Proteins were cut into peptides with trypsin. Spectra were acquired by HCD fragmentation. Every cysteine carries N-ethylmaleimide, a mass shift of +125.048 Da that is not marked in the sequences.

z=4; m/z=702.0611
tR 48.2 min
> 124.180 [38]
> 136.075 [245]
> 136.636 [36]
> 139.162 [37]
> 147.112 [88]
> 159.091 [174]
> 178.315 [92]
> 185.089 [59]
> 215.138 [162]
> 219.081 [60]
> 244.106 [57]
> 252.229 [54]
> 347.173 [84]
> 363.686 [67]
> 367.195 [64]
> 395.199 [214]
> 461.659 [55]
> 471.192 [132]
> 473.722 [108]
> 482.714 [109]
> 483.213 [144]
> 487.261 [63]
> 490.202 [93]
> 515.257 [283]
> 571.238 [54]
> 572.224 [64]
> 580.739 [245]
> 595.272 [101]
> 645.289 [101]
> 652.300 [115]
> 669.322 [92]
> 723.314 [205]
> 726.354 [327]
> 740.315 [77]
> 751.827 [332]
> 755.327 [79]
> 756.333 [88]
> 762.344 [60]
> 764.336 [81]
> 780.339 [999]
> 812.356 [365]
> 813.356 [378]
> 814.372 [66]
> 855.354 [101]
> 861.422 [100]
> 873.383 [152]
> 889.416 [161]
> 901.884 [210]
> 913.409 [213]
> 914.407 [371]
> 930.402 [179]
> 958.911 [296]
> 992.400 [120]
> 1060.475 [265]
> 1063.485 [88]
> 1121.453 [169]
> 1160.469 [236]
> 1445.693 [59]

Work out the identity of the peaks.
y15^2 780.339
y14^2 751.827
b8 726.354
y19^2 958.911
b5 515.257
b12 1060.475
imm Y 136.075
y3 395.199
y17^2 901.884
y13^2 723.314
y18^2 930.402
imm W 159.091
y9 1121.453
b9 889.416
y16^2 873.383
y8 992.400
b14^2 652.300
b10^2 473.722
y7 855.354
b6-NH3 595.272
a9 861.422
b7 669.322
y23^3 764.336
y6 740.315
b8^2 363.686
a5 487.261
internal GW 244.106

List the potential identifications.
REASAPGGYGGGWGGPGGLEHDTEDYGR (confident)

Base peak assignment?
m/z 780.339: y15^2, the last 15 residues (GGPGGLEHDTEDYGR), charge 2+.